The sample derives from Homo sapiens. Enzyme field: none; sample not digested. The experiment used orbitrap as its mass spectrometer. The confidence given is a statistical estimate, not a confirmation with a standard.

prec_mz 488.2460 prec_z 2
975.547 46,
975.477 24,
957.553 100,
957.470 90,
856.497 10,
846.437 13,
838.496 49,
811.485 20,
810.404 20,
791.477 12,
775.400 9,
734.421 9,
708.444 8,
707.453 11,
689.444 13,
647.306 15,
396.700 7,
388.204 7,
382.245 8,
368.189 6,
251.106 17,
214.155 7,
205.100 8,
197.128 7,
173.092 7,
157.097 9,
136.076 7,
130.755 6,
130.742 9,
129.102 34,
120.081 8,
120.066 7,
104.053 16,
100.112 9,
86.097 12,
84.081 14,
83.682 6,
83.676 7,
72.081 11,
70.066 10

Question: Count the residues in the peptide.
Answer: Residue count: 8.

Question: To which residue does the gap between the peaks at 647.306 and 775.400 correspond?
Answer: The residue mass of lysine (K) is 128.095, which matches the gap of 128.094.

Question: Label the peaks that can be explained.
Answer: y5 at 647.31, y6 at 775.40, y6++ at 388.20, y7 at 846.44, b7 at 810.40, b6-H2O++ at 368.19, b7-H2O++ at 396.70, a2 at 173.09, precursor at 975.48, imm(K-NH3) at 84.08, imm(M) at 104.05, imm(F) at 120.08

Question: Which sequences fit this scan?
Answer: EAKMRHGF 99%

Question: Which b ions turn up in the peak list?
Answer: b7.

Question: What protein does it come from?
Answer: Inosine-5'-monophosphate dehydrogenase 1 (IMPDH1, P20839), residues 132 to 139.

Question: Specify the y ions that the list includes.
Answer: y5, y6 and y7.

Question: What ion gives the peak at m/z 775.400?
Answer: m/z: 775.400 | Ion: y6 | Description: the last 6 residues (KMRHGF), charge 1+